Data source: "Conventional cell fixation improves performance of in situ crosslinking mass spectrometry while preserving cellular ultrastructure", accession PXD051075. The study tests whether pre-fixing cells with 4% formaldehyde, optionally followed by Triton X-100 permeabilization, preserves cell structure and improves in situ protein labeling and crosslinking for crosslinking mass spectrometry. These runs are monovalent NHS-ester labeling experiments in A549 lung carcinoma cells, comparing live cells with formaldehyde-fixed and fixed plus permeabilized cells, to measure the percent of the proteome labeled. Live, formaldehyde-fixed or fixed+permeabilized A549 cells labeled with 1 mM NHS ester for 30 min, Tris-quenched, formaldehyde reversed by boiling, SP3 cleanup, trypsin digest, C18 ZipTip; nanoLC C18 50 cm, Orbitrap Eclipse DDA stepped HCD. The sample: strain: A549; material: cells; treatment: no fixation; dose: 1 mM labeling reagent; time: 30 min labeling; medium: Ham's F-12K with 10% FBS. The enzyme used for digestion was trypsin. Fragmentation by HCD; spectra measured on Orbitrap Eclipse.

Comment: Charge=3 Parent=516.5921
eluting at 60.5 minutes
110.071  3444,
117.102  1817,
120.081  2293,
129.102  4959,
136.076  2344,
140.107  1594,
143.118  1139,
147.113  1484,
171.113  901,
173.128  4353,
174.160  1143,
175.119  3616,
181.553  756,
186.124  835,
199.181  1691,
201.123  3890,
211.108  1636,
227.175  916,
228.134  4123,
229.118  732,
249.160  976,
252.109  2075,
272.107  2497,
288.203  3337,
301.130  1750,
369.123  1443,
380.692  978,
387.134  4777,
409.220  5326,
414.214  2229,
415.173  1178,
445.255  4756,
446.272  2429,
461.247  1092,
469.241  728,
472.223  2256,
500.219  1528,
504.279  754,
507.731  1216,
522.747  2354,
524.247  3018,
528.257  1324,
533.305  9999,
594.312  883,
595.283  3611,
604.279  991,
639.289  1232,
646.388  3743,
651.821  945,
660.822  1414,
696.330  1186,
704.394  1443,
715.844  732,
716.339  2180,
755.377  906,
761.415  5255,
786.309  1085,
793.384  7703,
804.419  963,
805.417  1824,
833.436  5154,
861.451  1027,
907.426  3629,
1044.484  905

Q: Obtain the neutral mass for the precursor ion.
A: 1546.754 Da. Working: subtract the proton mass 1.00728 from the m/z, then multiply by 3.

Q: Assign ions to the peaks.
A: 175.12 y1, 409.22 y3, 524.25 y4, 595.28 y5, 696.33 y6, 793.38 y7, 907.43 y8, 1044.48 y9, 522.75 y9^2, 604.28 y10^2, 660.82 y11^2, 228.13 b2, 504.28 b4, 755.38 b6, 651.82 y11-H2O^2, 715.84 y12-H2O^2, 716.34 y12-NH3^2, 211.11 b2-NH3, 414.21 internal-IYH, 415.17 internal-YHN, 528.26 internal-IYHN, 110.07 immonium H, 120.08 immonium F, 136.08 immonium Y

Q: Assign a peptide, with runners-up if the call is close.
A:
* VQIYHNPTAN(+0.98)SFR: 0.99

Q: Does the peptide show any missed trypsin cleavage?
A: None present.